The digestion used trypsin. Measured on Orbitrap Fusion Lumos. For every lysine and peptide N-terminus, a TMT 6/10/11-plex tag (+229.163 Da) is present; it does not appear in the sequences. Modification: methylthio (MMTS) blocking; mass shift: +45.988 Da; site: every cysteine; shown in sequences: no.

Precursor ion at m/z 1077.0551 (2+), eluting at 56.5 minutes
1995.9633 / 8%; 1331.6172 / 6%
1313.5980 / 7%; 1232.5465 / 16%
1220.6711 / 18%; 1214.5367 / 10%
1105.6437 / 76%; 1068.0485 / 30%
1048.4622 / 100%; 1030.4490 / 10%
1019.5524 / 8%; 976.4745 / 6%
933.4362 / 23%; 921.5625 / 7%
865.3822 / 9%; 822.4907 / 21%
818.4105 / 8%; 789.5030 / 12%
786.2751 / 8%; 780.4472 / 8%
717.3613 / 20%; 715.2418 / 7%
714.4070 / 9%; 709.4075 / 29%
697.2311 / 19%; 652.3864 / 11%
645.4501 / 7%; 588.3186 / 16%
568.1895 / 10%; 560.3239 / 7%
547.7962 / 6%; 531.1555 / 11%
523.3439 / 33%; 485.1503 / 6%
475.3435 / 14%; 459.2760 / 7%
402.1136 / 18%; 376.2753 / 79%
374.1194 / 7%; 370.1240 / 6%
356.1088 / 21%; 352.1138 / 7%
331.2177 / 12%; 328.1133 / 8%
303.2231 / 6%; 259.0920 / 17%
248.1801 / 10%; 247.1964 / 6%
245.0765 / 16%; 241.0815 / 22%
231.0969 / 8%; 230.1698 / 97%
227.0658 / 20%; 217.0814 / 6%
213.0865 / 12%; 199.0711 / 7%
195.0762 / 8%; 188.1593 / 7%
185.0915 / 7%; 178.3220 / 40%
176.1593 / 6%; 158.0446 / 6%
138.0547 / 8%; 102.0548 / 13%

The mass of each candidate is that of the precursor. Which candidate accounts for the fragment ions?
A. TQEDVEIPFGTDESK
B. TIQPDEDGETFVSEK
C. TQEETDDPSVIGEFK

(C)
Matched ions (b and y): 4 for A, 2 for B and 17 for C.

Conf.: 99%
Ions assigned:
- 376.2753: y1
- 523.3439: y2
- 652.3864: y3
- 709.4075: y4
- 822.4907: y5
- 921.5625: y6
- 1105.6437: y8
- 1220.6711: y9
- 331.2177: b1
- 459.2760: b2
- 588.3186: b3
- 717.3613: b4
- 818.4105: b5
- 933.4362: b6
- 1048.4622: b7
- 1232.5465: b9
- 1331.6172: b10
- 1030.4490: b7-18
- 1214.5367: b9-18
- 1313.5980: b10-18
- 303.2231: a1
- 560.3239: a3
- 1068.0485: p-18^2
- 185.0915: internal PS
- 199.0711: internal TD-18
- 213.0865: internal DP
- 217.0814: internal TD
- 231.0969: internal ET
- 241.0815: internal EE-18
- 259.0920: internal EE
- 328.1133: internal DDP
- 102.0548: immonium E
- 230.1698: whole tag